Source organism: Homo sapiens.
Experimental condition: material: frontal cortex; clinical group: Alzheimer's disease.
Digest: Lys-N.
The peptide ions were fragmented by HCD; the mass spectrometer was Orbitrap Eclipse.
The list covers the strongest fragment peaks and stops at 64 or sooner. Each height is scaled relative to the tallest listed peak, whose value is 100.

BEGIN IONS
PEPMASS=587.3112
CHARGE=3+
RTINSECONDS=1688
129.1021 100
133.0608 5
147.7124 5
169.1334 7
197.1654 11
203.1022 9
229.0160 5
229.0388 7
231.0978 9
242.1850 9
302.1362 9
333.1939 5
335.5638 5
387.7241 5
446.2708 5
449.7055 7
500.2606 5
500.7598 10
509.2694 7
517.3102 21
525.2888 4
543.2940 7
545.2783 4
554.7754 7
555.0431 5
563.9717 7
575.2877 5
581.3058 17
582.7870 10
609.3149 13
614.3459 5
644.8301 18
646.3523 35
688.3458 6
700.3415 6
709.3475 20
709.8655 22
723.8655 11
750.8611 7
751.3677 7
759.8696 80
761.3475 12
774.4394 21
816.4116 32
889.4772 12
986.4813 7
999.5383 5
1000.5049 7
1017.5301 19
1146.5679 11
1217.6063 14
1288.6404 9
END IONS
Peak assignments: 333.1939 -> y3, 446.2708 -> y4, 517.3102 -> y5, 646.3523 -> y6, 774.4394 -> y7, 387.7241 -> y7(2+), 889.4772 -> y8, 1017.5301 -> y9, 509.2694 -> y9(2+), 1146.5679 -> y10, 1217.6063 -> y11, 609.3149 -> y11(2+), 1288.6404 -> y12, 644.8301 -> y12(2+), 709.3475 -> y13(2+), 759.8696 -> y14(2+), 816.4116 -> y15(2+), 242.1850 -> b2, 614.3459 -> b6, 986.4813 -> b9, 999.5383 -> y9-18, 1000.5049 -> y9-17, 500.2606 -> y9-18(2+), 500.7598 -> y9-17(2+), 700.3415 -> y13-18(2+), 750.8611 -> y14-18(2+), 751.3677 -> y14-17(2+), 581.3058 -> parent-18(3+), 203.1022 -> internal TE-28, 231.0978 -> internal TE, 302.1362 -> internal TEA
Candidates: {"KLTEAAEQN[Deamidated]KEAIRSA": "98%"}
Modifications: deamidation on N9
Calculated monoisotopic mass: 1758.9112 Da
Precursor error: +0.3 ppm
Matched intensity: 64%
Bond coverage: 13 of 15
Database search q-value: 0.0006
Protein: Neurofilament medium polypeptide (NEFM, P07197)
Protein positions: 298-313
Organism: Homo sapiens
Neutral mass: 1758.912 Da
Stretches of unproven order: R14-A16